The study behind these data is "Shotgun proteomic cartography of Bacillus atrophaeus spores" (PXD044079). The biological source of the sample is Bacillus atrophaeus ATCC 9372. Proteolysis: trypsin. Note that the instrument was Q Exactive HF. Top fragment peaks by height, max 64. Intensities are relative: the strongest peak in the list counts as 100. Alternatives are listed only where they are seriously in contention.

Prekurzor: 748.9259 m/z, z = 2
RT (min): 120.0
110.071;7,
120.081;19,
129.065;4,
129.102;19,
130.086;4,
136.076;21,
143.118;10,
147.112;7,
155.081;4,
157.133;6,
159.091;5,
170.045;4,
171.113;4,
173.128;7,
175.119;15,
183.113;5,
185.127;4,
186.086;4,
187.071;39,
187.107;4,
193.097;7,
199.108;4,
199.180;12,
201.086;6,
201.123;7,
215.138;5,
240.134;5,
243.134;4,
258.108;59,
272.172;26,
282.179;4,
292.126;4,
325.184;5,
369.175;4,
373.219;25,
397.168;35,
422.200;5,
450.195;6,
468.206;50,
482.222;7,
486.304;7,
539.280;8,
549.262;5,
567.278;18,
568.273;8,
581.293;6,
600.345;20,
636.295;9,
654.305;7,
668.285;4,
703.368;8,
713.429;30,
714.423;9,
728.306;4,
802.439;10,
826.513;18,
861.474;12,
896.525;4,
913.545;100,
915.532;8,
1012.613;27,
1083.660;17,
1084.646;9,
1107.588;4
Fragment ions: 175.119 -> y1; 272.172 -> y2; 373.219 -> y3; 486.304 -> y4; 600.345 -> y5; 713.429 -> y6; 826.513 -> y7; 913.545 -> y8; 1012.613 -> y9; 1083.660 -> y10; 896.525 -> y8-NH3; 397.168 -> b4-NH3; 468.206 -> b5-NH3; 567.278 -> b6-NH3; 654.305 -> b7-NH3; 143.118 -> internal AV-CO; 171.113 -> internal AV; 173.128 -> internal SI-CO; 183.113 -> internal SI-H2O; 187.071 -> internal GE; 187.107 -> internal VS; 199.108 -> internal TP; 201.086 -> internal EA; 201.123 -> internal SI; 215.138 -> internal LT; 258.108 -> internal GEA
Proposed peptide: QVGEAVSILNLTPR (confidence 0.99)
Error: +0.9 ppm
Bonds covered: 10 of 13
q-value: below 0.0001
From protein: Large ribosomal subunit protein uL22 (rplV, A0ABM5M3M4)
Observed mass: 1495.837 Da
Order taken from the database: Q1-E4